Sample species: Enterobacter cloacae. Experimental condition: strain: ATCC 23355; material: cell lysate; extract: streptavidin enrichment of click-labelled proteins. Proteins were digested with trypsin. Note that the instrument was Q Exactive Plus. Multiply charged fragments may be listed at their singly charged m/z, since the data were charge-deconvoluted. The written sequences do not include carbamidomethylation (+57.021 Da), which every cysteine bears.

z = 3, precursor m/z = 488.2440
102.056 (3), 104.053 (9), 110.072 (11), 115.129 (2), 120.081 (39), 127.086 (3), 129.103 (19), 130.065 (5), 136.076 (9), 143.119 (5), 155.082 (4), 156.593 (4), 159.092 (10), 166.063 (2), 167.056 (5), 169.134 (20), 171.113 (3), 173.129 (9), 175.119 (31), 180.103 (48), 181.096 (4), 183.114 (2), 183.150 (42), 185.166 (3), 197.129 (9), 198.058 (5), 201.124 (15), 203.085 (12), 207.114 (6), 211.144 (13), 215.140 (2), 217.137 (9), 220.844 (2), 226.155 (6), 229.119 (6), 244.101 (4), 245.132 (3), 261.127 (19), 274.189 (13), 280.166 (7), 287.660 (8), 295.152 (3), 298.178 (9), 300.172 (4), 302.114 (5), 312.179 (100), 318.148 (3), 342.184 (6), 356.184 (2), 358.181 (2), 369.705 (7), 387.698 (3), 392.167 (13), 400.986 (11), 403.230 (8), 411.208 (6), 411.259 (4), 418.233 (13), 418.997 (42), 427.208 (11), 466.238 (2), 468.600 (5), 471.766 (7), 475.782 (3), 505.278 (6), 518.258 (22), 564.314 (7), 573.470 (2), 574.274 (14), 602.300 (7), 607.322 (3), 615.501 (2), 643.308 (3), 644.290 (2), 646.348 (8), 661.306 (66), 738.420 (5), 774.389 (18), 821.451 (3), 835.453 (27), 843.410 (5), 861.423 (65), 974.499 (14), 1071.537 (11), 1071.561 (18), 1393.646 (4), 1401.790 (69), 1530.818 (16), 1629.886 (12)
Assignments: 175.119 [y1] | 312.179 [y2] | 156.593 [y2^2] | 427.208 [y3] | 574.274 [y4] | 661.306 [y5] | 774.389 [y6] | 387.698 [y6^2] | 861.423 [y7] | 974.499 [y8] | 1071.561 [y9] | 261.127 [b2] | 392.167 [b3] | 602.300 [b5] | 295.152 [y2-NH3] | 843.410 [y7-H2O] | 197.129 [b2-CH4SO] | 738.420 [b7-CH4SO] | 173.129 [internal IS-CO] | 183.114 [internal IS-H2O] | 183.150 [internal PI-CO] | 201.124 [internal IS] | 211.144 [internal PI] | 280.166 [internal PIS-H2O] | 298.178 [internal PIS] | 342.184 [internal MPI] | 411.259 [internal PISL] | 104.053 [imm. M] | 110.072 [imm. H] | 120.081 [imm. F]
Shortlist:
1) LM[Oxidation]MPISLSFDHR, probable
2) LMM[Oxidation]PISLSFDHR, outside chance
These differ only in where the modification sits.
Modified residues: oxidation on M2 | Molecular formula: C64H103N17O18S2 | Monoisotopic mass: 1461.7108 Da | Mass error: -0.5 ppm | Matched intensity: 51% | Bond coverage: 10 of 11 | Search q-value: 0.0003